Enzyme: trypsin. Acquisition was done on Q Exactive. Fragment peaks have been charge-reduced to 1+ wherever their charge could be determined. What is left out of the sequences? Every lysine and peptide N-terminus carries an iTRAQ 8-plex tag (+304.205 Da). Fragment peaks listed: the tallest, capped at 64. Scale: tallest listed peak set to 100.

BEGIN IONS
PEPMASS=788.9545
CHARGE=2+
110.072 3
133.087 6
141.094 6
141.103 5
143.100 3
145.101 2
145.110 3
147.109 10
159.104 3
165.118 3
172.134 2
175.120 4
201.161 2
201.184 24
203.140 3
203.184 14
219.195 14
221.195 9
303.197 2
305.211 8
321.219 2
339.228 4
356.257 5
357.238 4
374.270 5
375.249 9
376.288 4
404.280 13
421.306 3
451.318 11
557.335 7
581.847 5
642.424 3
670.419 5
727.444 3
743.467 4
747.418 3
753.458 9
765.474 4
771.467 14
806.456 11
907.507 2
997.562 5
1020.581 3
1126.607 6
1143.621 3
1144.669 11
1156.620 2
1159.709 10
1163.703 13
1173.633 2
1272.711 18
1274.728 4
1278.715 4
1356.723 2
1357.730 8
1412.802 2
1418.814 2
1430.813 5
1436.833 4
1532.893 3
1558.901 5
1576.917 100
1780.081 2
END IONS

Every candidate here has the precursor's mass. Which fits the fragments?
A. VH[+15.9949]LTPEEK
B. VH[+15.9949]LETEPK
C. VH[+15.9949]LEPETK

A.

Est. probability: 90%
Ions assigned: imm. H (110.072); tag ion (305.211); a1+ (376.288); b1+ (404.280); y1+ (451.318); b2+ (557.335); a3+ (642.424); b3+ (670.419); a4+ (743.467); b4-H2O+ (753.458); b4+ (771.467); y4+ (806.456); y5+ (907.507); b6+ (997.562); y6+ (1020.581); b7+ (1126.607); y7-NH3+ (1156.620); y7+ (1173.633); precursor+ (1576.917)